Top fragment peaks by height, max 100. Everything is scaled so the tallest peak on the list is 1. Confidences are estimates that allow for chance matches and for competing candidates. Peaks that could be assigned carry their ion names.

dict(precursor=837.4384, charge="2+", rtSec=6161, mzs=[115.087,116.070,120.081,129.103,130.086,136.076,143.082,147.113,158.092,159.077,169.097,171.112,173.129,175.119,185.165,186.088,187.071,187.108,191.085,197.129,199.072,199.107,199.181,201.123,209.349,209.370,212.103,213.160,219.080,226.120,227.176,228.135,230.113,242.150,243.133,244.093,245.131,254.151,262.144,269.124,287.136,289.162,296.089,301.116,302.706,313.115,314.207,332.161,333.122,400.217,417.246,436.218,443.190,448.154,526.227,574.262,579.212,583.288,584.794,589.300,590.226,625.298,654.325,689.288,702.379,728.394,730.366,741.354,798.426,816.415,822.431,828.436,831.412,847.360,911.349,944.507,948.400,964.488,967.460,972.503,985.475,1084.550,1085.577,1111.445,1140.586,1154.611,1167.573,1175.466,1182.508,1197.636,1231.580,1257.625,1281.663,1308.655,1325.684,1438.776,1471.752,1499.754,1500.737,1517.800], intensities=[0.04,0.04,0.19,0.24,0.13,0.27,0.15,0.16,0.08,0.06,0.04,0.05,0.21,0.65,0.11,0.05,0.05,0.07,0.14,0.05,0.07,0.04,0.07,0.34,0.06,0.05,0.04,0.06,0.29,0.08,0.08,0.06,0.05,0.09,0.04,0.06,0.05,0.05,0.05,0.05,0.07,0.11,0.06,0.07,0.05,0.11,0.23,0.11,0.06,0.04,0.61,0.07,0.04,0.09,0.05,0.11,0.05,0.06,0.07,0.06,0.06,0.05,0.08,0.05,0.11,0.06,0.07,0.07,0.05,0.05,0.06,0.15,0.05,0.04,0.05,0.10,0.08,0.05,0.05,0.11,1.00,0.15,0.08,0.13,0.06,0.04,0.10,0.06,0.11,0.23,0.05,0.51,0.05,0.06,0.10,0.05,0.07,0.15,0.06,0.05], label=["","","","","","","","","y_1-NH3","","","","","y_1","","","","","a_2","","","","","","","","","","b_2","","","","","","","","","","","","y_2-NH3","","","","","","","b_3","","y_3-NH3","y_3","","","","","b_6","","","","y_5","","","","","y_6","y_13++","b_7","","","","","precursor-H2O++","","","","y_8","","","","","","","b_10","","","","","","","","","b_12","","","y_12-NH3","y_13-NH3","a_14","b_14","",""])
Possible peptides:
1. SMIQGGRLEIGDIER (99%)
Mods: none
Elemental formula: C69H120N22O24S
Mass error: +3.3 ppm
Explained intensity: 33%
Backbone bonds with an ion: 8 of 14
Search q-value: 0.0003
Source protein: Vitellogenin-6 (vit-6, P18948)
Protein's organism: Caenorhabditis elegans
Measured neutral mass: 1672.862 Da

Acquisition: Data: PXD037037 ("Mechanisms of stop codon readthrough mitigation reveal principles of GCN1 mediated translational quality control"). Species in the dataset: Caenorhabditis elegans and Homo sapiens. Proteins were digested with trypsin. Mass spectrometer: Q Exactive HF. Fragmentation method: HCD.